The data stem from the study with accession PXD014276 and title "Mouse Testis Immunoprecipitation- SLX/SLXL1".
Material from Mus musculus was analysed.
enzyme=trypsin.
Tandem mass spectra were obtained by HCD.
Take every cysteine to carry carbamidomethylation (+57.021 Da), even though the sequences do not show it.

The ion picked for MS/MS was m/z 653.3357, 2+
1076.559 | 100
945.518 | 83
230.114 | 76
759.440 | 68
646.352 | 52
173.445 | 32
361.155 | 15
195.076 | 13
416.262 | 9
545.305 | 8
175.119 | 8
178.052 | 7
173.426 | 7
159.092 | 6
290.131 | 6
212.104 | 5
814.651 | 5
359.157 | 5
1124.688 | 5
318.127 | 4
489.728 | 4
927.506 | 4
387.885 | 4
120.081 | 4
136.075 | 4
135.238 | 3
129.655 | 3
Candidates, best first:
1) TQMWLTEQLR - 99%
Formula: C57H92N16O17S | Mass error: +1.6 ppm | Share of listed intensity explained: 83% | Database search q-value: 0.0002 | Protein's organism: Mus musculus | Measured neutral mass: 1304.657 Da | Residues whose order the peaks leave open: T1-Q2, Q8-L9
Marked peaks:
- 175.119: y1
- 416.262: y3
- 545.305: y4
- 646.352: y5
- 759.440: y6
- 945.518: y7
- 1076.559: y8
- 230.114: b2
- 361.155: b3
- 927.506: y7-H2O
- 212.104: b2-H2O
- 290.131: internal MW-CO
- 318.127: internal MW
- 359.157: internal TEQ
- 159.092: Imm-W